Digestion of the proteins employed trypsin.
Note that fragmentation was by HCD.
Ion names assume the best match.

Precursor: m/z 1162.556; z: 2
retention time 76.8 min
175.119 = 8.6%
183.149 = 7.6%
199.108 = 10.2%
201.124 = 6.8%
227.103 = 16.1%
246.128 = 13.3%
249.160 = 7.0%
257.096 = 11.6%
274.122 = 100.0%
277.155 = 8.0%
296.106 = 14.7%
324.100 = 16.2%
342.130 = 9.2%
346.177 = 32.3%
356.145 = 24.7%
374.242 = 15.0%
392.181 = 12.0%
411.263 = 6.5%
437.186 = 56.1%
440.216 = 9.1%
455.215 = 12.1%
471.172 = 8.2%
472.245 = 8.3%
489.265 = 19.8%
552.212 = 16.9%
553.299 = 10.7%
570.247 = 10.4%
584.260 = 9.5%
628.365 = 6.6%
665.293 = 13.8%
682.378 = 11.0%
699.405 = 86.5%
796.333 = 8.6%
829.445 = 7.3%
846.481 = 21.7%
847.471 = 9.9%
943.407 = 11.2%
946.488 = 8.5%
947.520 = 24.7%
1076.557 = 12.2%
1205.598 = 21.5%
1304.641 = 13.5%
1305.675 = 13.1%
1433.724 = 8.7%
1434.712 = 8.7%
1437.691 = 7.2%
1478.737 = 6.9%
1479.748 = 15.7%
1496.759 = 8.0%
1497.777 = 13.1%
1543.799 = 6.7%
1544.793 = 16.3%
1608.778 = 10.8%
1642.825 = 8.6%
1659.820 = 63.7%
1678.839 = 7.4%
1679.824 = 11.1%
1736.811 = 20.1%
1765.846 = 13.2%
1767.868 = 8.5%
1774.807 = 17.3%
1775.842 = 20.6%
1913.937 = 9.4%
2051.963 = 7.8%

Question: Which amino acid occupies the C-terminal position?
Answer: That is lysine (K).

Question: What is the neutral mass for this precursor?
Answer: The calculation (m/z − 1.00728) × 2 returns 2323.097 Da.

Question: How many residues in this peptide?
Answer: Residues: 19.

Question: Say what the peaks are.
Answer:
| m/z | ion |
|---|---|
| 374.242 | y(3) +NLK |
| 489.265 | y(4) +D |
| 699.405 | y(6) +PI |
| 846.481 | y(7) +F |
| 947.520 | y(8) +T |
| 1076.557 | y(9) +E |
| 1205.598 | y(10) +E |
| 1433.724 | y(12) +EV |
| 1659.820 | y(14) +PE |
| 1774.807 | y(15) +D |
| 274.122 | b(2) +LC(+57.02) |
| 437.186 | b(3) +Y |
| 665.293 | b(5) +LD |
| 472.245 | y(4)-NH3 |
| 682.378 | y(6)-NH3 |
| 829.445 | y(7)-NH3 |
| 246.128 | a(2) |
| 199.108 | internal PE-CO |
| 227.103 | internal PE |
| 249.160 | internal YL-CO |
| 277.155 | internal YL |
| 296.106 | internal C(+57.02)Y-CO |
| 324.100 | internal C(+57.02)Y |
| 342.130 | internal DPE |
| 346.177 | internal TFP |
| 356.145 | internal PEE |
| 392.181 | internal YLD |
| 440.216 | internal PIDN |
| 455.215 | internal LDPE |
| 471.172 | internal DPEE |
| 552.212 | internal C(+57.02)YLD |
| 553.299 | internal PIDNL |
| 584.260 | internal PEEVE |

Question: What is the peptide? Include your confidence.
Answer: LC(+57.02)YLDPEEVEETFPIDNLK
Confidence in the match: 99%

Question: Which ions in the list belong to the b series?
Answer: b2, b3 and b5.

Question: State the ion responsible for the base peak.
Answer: m/z 274.122 is labelled b(2), which refers to the first 2 residues (LC), charge 1+.